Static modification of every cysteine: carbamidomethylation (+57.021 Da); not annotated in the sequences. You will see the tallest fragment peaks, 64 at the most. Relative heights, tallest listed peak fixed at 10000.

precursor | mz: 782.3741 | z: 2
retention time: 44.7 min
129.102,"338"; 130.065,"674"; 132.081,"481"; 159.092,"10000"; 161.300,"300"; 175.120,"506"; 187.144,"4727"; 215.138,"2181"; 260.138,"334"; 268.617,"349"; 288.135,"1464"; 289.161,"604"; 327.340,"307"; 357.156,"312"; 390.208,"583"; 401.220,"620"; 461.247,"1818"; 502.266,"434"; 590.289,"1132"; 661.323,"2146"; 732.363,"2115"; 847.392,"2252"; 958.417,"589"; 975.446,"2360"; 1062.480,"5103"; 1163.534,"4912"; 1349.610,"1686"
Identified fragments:
175.12: y1 +R
289.16: y3 +GG
390.21: y4 +T
461.25: y5 +A
590.29: y6 +E
661.32: y7 +A
732.36: y8 +A
847.39: y9 +D
975.45: y10 +Q
1062.48: y11 +S
1163.53: y12 +T
1349.61: y13 +W
215.14: b2 +TL
401.22: b3 +W
502.27: b4 +T
958.42: y10-17
187.14: a2
260.14: int(WT-28)
288.14: int(WT)
159.09: imm(W)
Call: TLWTSQDAAEATGGR - secure
Mods: none; Mass error: +0.7 ppm; Bonds covered: 12 of 14; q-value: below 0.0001; Protein match: UDP-N-acetylmuramoyl-tripeptide--D-alanyl-D-alanine ligase (murF, A1AZK5); Position in protein: 2-16; Precursor neutral mass: 1562.734 Da

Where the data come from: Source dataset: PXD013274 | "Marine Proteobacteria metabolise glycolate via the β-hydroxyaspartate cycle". Sample source (organism): Paracoccus denitrificans PD1222. Recorded for this sample: strain: PD1222; material: cells; time: mid-exponential phase; extract: SDS lysate, tryptic peptides (SP3). Proteins were digested with trypsin. Spectrometer: Q Exactive.